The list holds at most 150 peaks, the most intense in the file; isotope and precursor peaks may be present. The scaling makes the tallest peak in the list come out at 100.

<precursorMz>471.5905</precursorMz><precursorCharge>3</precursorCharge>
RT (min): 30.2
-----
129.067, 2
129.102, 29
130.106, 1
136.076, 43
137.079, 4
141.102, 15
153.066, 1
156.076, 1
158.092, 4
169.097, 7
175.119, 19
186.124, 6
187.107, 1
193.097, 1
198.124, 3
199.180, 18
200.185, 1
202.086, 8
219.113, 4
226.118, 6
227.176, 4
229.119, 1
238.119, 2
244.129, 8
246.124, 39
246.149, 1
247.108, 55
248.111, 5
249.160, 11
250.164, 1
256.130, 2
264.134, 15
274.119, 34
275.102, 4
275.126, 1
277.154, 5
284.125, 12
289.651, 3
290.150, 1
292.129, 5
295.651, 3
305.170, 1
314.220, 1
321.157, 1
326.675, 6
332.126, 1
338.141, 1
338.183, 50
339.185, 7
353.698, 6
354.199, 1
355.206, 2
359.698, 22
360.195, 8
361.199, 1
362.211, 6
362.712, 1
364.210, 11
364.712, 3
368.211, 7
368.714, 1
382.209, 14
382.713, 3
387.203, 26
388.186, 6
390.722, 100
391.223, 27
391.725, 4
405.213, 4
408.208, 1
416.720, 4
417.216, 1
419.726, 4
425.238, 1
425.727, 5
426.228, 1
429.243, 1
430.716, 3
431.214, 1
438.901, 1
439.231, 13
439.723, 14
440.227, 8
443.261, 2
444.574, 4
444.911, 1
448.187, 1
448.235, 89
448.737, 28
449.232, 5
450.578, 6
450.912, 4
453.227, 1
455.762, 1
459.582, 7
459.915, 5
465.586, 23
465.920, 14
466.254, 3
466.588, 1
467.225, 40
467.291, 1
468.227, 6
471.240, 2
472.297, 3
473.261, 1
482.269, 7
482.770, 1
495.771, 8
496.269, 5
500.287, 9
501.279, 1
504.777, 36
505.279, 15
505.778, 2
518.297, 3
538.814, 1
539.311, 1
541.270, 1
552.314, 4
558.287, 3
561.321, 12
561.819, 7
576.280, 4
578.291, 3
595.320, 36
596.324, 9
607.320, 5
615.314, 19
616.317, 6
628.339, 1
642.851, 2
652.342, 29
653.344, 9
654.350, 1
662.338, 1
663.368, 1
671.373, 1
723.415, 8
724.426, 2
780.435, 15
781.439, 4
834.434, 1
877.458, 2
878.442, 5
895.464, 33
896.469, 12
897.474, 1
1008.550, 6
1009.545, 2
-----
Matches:
* QYLLDK[Carbamidomethyl]KEYR: 0.45
* QYLLDKK[Carbamidomethyl]EYR: 0.40
Too few site-determining ions to place the modification firmly.
Measured neutral mass: 1411.750 Da
What each peak is (best match):
175.119 y1
338.183 y2
467.225 y3
595.320 y4
780.435 y5
390.722 y5++
895.464 y6
448.235 y6++
1008.550 y7
504.777 y7++
561.321 y8++
642.851 y9++
292.129 b2
405.213 b3
518.297 b4
158.092 y1-NH3
321.157 y2-NH3
578.291 y4-NH3
289.651 y4-NH3++
382.209 y5-NH3++
877.458 y6-H2O
878.442 y6-NH3
439.231 y6-H2O++
439.723 y6-NH3++
495.771 y7-H2O++
552.314 y8-H2O++
274.119 b2-H2O
275.102 b2-NH3
387.203 b3-H2O
388.186 b3-NH3
500.287 b4-H2O
615.314 b5-H2O
264.134 a2
465.586 prec-H2O+++
199.180 internal-LL-CO
227.176 internal-LL
229.119 internal-LD
249.160 internal-YL-CO
277.154 internal-YL
314.220 internal-K[Carbamidomethyl]K
429.243 internal-DK[Carbamidomethyl]K
443.261 internal-K[Carbamidomethyl]KE
558.287 internal-DK[Carbamidomethyl]KE
136.076 Y immonium
137.079 Y immonium M+1
200.185 internal-LL-CO M+1
250.164 internal-YL-CO M+1
290.150 y4-NH3++ M+1
339.185 y2 M+1
382.713 y5-NH3++ M+1
391.223 y5++ M+1
391.725 y5++ M+2
440.227 y6-NH3++ M+1
448.737 y6++ M+1
465.920 prec-H2O+++ M+1
466.254 prec-H2O+++ M+2
466.588 prec-H2O+++ M+3
468.227 y3 M+1
496.269 y7-H2O++ M+1
505.279 y7++ M+1
505.778 y7++ M+2
561.819 y8++ M+1
596.324 y4 M+1
616.317 b5-H2O M+1
781.439 y5 M+1
896.469 y6 M+1
897.474 y6 M+2
1009.545 y7 M+1

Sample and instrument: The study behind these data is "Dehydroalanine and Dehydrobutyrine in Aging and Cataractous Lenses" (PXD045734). This one is from Homo sapiens. Protein digestion was performed with trypsin. The peptide ions were fragmented by HCD; the mass spectrometer was Q Exactive.